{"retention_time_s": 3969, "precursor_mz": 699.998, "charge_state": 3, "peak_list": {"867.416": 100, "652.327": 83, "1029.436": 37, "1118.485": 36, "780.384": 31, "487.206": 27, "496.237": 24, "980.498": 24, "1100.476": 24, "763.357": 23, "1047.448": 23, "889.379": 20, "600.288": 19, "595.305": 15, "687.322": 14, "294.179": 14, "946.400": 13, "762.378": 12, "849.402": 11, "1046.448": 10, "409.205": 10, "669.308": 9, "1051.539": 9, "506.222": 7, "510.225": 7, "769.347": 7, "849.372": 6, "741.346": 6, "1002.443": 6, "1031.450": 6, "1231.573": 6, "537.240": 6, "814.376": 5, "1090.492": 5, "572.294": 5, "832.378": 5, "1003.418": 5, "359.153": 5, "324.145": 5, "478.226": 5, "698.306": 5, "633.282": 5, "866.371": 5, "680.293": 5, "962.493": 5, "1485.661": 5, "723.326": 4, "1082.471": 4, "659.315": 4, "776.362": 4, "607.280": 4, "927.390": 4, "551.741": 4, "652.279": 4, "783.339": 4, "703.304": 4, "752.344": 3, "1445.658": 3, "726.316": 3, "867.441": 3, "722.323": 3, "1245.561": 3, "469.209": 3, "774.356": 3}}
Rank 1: YWHLSSDGTALSQGVSDFK
Reliability: 0.99
Competing matches: -
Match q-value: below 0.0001
From protein: Transcobalamin II (tcn2, A0A8C9XW18)
Residues: 415-433
Neutral mass: 2096.972 Da
Assigned peaks:
294.179  y2
324.145  internal-WH
359.153  internal-GVSD
409.205  y3
478.226  y4-H2O
487.206  b3
496.237  y4
572.294  a4
595.305  y5
600.288  b4
607.280  b11-H2O^2+
652.327  y6
669.308  b5-H2O
687.322  b5
752.344  b14^2+
762.378  y7-H2O
763.357  y7-NH3
774.356  b6
780.384  y7
849.402  y8-H2O
867.416  y8
889.379  b7
946.400  b8
962.493  y9-H2O
980.498  y9
1029.436  b9-H2O
1047.448  b9
1051.539  y10
1090.492  a10
1100.476  b10-H2O
1118.485  b10
1231.573  b11
1485.661  b14-H2O

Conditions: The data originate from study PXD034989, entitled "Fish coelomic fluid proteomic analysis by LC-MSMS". The digestion used trypsin. Instrument used: timsTOF Pro.